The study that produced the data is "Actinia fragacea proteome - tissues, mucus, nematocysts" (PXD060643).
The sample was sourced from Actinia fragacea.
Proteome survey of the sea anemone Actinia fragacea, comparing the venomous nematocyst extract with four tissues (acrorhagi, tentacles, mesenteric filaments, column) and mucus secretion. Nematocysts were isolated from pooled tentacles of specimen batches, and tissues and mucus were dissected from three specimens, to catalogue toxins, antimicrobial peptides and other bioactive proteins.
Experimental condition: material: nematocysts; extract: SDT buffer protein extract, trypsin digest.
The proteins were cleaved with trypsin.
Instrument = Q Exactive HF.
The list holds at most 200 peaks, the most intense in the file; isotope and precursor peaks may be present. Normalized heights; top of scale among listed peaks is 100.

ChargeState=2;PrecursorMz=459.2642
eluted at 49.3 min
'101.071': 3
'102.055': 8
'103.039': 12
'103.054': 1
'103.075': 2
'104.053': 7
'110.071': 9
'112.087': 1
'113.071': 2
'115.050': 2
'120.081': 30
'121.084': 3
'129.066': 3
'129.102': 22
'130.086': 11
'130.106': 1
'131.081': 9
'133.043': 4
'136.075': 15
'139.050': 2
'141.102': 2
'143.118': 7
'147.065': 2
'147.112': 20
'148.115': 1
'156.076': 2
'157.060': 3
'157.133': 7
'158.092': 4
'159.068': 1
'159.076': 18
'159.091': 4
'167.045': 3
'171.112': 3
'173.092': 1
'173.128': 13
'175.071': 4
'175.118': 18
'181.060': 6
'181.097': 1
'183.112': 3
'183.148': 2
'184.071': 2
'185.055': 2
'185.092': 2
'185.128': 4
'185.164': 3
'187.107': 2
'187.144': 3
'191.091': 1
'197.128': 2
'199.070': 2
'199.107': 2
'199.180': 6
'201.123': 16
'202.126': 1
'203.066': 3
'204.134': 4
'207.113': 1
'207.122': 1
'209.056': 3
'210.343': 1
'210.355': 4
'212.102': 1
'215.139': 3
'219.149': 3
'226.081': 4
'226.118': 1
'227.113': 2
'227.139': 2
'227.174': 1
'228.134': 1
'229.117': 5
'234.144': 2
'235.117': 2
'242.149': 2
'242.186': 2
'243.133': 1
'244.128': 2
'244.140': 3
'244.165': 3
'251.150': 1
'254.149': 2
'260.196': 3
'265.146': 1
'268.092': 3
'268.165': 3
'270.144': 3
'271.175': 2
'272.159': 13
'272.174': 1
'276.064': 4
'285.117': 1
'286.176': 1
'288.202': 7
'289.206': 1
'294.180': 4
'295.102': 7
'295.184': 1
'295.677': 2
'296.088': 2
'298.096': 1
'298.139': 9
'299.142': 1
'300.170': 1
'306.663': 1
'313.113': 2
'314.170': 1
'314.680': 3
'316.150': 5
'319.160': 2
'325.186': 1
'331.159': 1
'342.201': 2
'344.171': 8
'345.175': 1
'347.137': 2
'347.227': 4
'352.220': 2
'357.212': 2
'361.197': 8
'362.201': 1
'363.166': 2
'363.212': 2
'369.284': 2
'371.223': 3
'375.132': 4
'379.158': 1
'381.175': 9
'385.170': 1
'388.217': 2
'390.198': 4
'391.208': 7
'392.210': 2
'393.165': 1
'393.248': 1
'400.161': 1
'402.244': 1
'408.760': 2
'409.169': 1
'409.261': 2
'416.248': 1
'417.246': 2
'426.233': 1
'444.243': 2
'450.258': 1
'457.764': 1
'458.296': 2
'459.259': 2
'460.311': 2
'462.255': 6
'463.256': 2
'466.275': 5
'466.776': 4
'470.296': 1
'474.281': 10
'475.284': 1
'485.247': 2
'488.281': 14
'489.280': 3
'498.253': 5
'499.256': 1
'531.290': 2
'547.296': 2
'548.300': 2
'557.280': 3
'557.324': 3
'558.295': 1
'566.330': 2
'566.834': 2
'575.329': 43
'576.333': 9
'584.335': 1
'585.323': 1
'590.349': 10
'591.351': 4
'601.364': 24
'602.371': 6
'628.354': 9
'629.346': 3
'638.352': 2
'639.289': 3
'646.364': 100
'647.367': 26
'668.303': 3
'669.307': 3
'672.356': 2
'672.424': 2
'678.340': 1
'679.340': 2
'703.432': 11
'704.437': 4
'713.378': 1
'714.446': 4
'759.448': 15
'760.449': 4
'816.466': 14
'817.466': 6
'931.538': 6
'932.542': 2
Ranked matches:
* TGIATLWR (prob. 0.50)
* TGLATLWR (prob. 0.50)
The I/L forms fit the peaks equally well.
Peaks accounted for, taking the likeliest candidate:
m/z 112.087: imm. R-17
m/z 131.081: a2
m/z 158.092: y1-17
m/z 159.076: b2
m/z 159.091: imm. W
m/z 175.118: y1
m/z 242.149: internal GIA
m/z 244.165: a3
m/z 254.149: b3-18
m/z 268.165: internal IAT-18
m/z 272.159: b3
m/z 286.176: internal IAT
m/z 314.680: y5-18^2
m/z 325.186: b4-18
m/z 344.171: y2-17
m/z 345.175: y2-17 M+1
m/z 361.197: y2
m/z 362.201: y2 M+1
m/z 371.223: y6-18^2
m/z 416.248: a5
m/z 426.233: b5-18
m/z 444.243: b5
m/z 450.258: p-18^2
m/z 459.259: p^2
m/z 474.281: y3
m/z 475.284: y3 M+1
m/z 557.324: b6
m/z 558.295: y4-17
m/z 575.329: y4
m/z 576.333: y4 M+1
m/z 628.354: y5-18
m/z 646.364: y5
m/z 647.367: y5 M+1
m/z 759.448: y6
m/z 760.449: y6 M+1
m/z 816.466: y7
m/z 817.466: y7 M+1